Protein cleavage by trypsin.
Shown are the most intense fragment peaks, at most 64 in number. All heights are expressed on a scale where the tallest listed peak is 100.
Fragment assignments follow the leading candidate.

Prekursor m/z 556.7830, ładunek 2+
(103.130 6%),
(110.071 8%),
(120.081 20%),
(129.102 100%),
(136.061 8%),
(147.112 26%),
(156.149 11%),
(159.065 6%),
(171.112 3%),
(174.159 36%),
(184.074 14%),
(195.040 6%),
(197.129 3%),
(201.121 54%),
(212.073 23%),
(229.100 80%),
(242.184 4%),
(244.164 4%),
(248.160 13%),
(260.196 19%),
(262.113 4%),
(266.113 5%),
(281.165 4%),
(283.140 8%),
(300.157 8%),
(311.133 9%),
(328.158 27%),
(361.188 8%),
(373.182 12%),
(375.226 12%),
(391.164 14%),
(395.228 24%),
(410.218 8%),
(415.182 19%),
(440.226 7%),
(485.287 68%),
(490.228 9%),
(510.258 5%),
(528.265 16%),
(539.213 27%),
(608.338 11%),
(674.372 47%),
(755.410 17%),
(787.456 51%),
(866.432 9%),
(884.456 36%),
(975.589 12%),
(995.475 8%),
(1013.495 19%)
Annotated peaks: {"F immonium": 120.08, "y1-H2O": 129.10, "y1": 147.11, "a2": 201.12, "y2": 248.16, "internal FNV": 361.19, "internal EFN": 391.16, "y3": 395.23, "internal EFNV": 490.23, "y5": 608.34, "y6": 755.41, "y7-H2O": 866.43, "y7": 884.46, "y8-H2O": 995.48, "y8": 1013.50}
First choice: VEEFNVFTK [99%]
Modifications: none | Chemical formula: C52H77N11O16 | Calculated mass: 1111.5550 Da | Error: -3.2 ppm | Matched intensity: 39% | Bond coverage: 7 of 8 | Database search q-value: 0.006 | Neutral mass: 1111.551 Da | Order taken from the database: N5-V6